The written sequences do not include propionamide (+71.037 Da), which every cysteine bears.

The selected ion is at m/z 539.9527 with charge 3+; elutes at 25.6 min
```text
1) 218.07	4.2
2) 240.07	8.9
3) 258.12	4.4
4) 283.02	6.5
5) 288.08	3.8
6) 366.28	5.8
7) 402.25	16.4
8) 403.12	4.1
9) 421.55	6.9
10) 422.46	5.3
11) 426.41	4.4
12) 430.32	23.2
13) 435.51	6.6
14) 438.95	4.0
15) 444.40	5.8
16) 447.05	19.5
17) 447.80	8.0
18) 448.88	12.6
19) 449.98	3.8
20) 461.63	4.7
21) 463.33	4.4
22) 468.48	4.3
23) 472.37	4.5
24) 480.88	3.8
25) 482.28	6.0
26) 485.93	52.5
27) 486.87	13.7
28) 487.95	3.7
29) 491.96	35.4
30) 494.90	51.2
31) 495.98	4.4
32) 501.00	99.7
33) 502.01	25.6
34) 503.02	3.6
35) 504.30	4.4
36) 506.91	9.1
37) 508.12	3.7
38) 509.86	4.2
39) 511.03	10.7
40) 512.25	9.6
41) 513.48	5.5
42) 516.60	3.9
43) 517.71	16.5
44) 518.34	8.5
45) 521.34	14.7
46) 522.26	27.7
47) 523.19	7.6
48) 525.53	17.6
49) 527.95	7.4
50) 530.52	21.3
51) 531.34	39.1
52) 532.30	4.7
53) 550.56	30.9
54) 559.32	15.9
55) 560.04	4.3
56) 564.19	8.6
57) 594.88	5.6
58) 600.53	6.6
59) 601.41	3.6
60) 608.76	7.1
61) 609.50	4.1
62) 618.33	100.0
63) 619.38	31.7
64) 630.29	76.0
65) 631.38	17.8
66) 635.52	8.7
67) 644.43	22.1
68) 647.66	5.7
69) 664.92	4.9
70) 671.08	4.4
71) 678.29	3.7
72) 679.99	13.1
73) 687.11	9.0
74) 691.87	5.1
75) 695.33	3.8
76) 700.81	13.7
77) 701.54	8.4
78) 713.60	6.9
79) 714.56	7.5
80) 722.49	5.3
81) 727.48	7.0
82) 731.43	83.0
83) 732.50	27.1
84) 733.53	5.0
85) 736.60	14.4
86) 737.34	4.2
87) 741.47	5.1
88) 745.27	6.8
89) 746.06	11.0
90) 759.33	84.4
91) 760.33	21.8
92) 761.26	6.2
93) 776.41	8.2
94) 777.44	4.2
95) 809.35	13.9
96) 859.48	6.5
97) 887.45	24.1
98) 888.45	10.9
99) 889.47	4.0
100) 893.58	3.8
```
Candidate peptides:
1. TRQDEEKISEALAK (confidence 0.99)
Modifications: none | Precursor mass error: -0.4 ppm | Share of listed intensity explained: 55% | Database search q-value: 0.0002 | Order not fixed by the main ion series: T1-R2, Q3-D4
Peak annotations:
218.07,y2
402.25,y4
531.34,y5
618.33,y6
731.43,y7
859.48,y8
430.32,y8++
494.90,y9++
559.32,y10++
258.12,b2
630.29,b5
759.33,b6
887.45,b7
501.00,b8++
644.43,b11++
700.81,b12++
736.60,b13++
635.52,b11-H2O++
403.12,y4 13C
532.30,y5 13C
619.38,y6 13C
631.38,b5 13C
732.50,y7 13C
760.33,b6 13C
888.45,b7 13C

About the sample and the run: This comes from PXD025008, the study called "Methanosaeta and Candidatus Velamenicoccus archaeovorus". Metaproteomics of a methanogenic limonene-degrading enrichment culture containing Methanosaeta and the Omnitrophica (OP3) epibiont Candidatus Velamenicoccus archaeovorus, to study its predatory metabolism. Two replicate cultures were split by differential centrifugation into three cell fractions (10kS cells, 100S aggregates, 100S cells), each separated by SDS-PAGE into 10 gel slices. The sample: run type: fraction series; organism: Methanosaeta and Candidatus Velamenicoccus archaeovorus (enrichment culture); material: cells; medium: methanogenic medium with limonene as carbon source; extract: 10 000 S pellet (10kS cells); fraction: gel slice 04. The protease used was trypsin. Instrument = LTQ Orbitrap Velos; fragmentation = CID. MS2 resolution: low (0.5 m/z tolerance).